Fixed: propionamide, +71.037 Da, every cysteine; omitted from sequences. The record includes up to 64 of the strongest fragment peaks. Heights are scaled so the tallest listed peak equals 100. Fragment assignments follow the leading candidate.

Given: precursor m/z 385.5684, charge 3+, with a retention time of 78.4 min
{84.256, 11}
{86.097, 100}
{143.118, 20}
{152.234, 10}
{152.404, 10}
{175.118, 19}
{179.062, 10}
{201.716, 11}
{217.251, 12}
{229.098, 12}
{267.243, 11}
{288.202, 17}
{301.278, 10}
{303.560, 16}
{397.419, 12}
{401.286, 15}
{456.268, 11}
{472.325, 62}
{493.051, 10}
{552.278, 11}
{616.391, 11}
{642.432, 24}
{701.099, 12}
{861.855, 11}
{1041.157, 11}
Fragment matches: 86.097 (imm. L/I); 175.118 (y1); 288.202 (y2); 401.286 (y3); 472.325 (y4); 552.278 (b7-H2O); 642.432 (y6)
Likeliest peptide: AGLGDVGLALLR
Certainty: 0.90
PTMs: none
Elemental formula: C51H91N15O15
Error: +1.3 ppm
Share of listed intensity explained: 54%
Backbone bonds with an ion: 5 of 11
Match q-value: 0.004
From protein: Iron-sulfur cluster assembly factor IBA57, mitochondrial (IBA57, E1BC94)
Protein positions: 314-325
Observed mass: 1153.683 Da
Residues the ladder does not order: A1-V6, G7-L8

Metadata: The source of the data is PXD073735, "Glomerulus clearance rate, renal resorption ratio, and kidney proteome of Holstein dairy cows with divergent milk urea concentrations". organism=Bos taurus. The proteins underwent trypsin digestion. Measured on Q Exactive HF.